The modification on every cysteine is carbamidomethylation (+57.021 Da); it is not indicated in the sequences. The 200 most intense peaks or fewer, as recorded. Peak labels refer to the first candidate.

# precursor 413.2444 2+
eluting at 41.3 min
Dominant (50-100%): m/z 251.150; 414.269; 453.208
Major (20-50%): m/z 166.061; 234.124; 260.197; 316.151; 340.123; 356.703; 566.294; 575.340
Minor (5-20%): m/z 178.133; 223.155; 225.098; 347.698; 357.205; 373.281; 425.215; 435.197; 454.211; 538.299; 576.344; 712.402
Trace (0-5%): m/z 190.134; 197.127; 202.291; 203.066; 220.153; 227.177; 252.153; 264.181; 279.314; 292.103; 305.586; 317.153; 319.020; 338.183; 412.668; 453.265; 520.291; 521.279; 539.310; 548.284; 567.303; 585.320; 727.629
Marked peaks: {"260.197": "y2+ +LK", "373.281": "y3+ +I", "575.340": "y5+ +SD", "712.402": "y6+ +H", "356.703": "y6++", "251.150": "b2+ +LH", "338.183": "b3+ +S", "453.208": "b4+ +D", "566.294": "b5+ +I", "347.698": "y6-H2O++", "435.197": "b4-H2O+", "548.284": "b5-H2O+", "223.155": "a2+", "425.215": "a4+", "538.299": "a5+", "203.066": "int(SD)", "225.098": "int(HS)", "227.177": "int(IL)", "316.151": "int(SDI)", "340.123": "int(HSD)", "252.153": "b2+ 13C", "317.153": "int(SDI) 13C", "357.205": "y6++ 13C", "454.211": "b4+ 13C", "576.344": "y5+ 13C"}
First choice: LHSDILK
Confidence: 0.95
Competing matches: n/a
Elemental formula: C37H64N10O11 | Monoisotopic mass: 824.4756 Da | Error: -1.6 ppm | Explained intensity: 66%

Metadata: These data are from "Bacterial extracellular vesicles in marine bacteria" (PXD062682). Survey of bacterial extracellular vesicles (BEVs) in surface waters along a South Pacific Ocean transect, comparing BEV protein cargo with the cellular metaproteome across oceanic provinces (upwelling, transition, gyre, western region). The proteins underwent trypsin digestion. Which instrument and fragmentation? Q Exactive HF and HCD.